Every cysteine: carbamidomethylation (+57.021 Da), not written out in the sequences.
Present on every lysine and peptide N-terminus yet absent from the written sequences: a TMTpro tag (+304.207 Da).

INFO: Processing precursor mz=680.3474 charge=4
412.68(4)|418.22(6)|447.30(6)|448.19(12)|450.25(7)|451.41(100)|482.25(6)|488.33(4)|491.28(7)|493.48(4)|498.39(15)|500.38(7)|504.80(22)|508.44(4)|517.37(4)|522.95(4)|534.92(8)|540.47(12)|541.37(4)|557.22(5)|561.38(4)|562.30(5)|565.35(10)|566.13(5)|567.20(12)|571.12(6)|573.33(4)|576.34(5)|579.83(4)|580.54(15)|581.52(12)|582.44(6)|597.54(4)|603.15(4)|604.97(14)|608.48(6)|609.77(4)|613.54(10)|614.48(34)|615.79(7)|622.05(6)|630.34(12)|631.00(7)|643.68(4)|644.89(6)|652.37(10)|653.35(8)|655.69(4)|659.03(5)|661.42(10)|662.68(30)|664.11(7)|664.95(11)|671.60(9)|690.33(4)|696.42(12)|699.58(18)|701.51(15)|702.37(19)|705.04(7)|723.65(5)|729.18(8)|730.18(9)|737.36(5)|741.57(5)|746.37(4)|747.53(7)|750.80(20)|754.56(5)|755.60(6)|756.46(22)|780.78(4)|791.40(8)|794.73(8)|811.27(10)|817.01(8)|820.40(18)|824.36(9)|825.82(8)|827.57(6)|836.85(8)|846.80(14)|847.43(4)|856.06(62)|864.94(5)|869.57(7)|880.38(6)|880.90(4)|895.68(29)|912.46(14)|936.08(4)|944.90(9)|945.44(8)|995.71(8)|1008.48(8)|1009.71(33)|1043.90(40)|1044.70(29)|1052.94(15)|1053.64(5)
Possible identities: {"AAFDDAIAELDTLSEESYK + a sodium ion in place of a proton (+21.982 Da) (site open)": "very likely"}
Protein match: 14-3-3 protein epsilon (Ywhae, P62259)
Location: 197-215
Peak annotations: 447.30: b2 | 451.41: y1 | 604.97: b9^2 | 614.48: y2 | 661.42: b10^2 | 699.58: y9^2 | 701.51: y3 | 820.40: y11^2 | 824.36: b5 | 856.06: y12^2 | 895.68: b6 | 912.46: y13^2 | 944.90: b15^2 | 1009.71: b16^2 | 1052.94: b17^2

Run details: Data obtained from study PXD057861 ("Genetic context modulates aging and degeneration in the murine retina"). The sample was obtained from Mus musculus. Sample details: material: retina; mixed conditions: nine mouse strains at 4, 12 and 18 months, both sexes, plus pooled carrier channel. The digest was prepared with trypsin. Spectra were acquired by CID fragmentation; the instrument was Orbitrap Eclipse. Expect fragment mass errors of up to 0.5 m/z.